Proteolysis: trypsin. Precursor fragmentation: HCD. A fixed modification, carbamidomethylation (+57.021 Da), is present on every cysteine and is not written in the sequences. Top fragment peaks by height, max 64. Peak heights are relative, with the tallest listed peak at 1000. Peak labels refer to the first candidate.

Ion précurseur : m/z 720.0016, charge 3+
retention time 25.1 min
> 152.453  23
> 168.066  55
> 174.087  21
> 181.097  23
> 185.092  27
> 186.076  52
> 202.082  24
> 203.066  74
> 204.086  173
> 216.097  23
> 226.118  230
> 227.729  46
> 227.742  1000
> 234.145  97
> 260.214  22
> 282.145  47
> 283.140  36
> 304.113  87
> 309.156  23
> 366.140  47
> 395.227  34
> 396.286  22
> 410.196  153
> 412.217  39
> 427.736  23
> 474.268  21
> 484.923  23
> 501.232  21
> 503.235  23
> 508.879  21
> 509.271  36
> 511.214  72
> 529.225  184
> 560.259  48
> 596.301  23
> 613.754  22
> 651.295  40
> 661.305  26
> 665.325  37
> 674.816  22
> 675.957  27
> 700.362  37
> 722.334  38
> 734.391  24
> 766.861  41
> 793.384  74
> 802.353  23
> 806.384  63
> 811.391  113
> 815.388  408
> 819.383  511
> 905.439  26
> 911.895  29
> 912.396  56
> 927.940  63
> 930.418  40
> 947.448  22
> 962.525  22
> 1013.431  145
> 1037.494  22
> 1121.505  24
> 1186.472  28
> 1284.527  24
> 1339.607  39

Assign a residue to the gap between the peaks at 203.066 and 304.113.
Delta = 101.047; match: threonine (T) (residue mass 101.048).

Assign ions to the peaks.
234.145 y2 +SK, 651.295 y6, 722.334 y7 +A, 819.383 y8 +P, 410.196 y8++, 947.448 y9 +Q, 1121.505 y11 +SS, 674.816 y13++ +LN, 766.861 y15++ +PS, 815.388 y16++ +P, 927.940 y18++ +PQ, 203.066 b2 +SD, 304.113 b3 +T, 529.225 b5 +PQ, 1037.494 b10, 1339.607 b13 +SSQ, 802.353 y8-NH3, 930.418 y9-NH3, 806.384 y16-H2O++, 511.214 b5-H2O, 905.439 b9-H2O, 501.232 a5, 174.087 int. NS-CO, 185.092 int. PS, 202.082 int. NS, 216.097 int. SQ, 226.118 int. PQ, 282.145 int. PPS, 283.140 int. PAN, 395.227 int. PPSL, 412.217 int. PSLN, 509.271 int. PPSLN, 596.301 int. PPSLNS

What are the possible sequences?
SDTPQPPSLNSSQPANSTDSK 99%

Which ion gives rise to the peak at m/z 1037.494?
The peak at m/z 1037.494 belongs to b10, i.e. the first 10 residues (SDTPQPPSLN), charge 1+.

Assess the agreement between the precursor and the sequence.
Calculated m/z: 720.0013; error: +0.4 ppm.

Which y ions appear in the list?
y2, y6, y7, y8, y9, y11, y13, y15, y16 and y18.

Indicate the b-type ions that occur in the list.
b2, b3, b5, b10 and b13.